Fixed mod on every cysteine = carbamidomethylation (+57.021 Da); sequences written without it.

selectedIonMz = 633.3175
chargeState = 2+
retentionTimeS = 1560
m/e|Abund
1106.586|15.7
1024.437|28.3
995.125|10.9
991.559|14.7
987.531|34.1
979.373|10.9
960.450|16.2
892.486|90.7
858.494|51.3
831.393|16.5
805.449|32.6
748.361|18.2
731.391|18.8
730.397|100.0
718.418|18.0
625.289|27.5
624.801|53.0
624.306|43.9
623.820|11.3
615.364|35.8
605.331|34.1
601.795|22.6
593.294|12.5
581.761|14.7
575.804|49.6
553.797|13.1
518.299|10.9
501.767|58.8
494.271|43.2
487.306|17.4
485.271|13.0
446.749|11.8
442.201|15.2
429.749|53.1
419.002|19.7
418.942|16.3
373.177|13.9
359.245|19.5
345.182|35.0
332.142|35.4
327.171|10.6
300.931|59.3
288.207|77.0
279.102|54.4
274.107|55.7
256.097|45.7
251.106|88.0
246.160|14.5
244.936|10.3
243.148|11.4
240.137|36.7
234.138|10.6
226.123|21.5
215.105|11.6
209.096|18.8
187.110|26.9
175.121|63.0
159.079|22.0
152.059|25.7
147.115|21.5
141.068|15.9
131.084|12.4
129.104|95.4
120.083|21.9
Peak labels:
175.121,y1 +R
246.160,y2 +A
359.245,y3 +I
487.306,y4 +Q
615.364,y5 +Q
730.397,y6 +D
858.494,y7 +K
429.749,y7^2
987.531,y8 +E
494.271,y8^2
575.804,y9^2 +Y
279.102,b2 +DY
485.271,y8-H2O^2
251.106,a2
624.306,precursor-H2O^2
624.801,precursor-NH3^2
Peptide: DYEKDQQIAR (99%)
Error: +12.4 ppm; Intensity explained: 37%; Bonds covered: 9 of 9; Order not shown by the fragments: none
Probably mixed in: GTDVSSLSENKK (2+), giving y1 147.115, b2 159.079, b3 274.107, b4 373.177, y4 518.299, y5 605.331, y6 718.418, y7 805.449, y8 892.486, y9 991.559, y10 1106.586

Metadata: Sample conditions: material: bacterial cells; medium: meat simulation medium; time: exponential growth phase. Proteins were proteolysed with trypsin. Tandem mass spectra were obtained on Q Exactive HF-X by means of HCD fragmentation.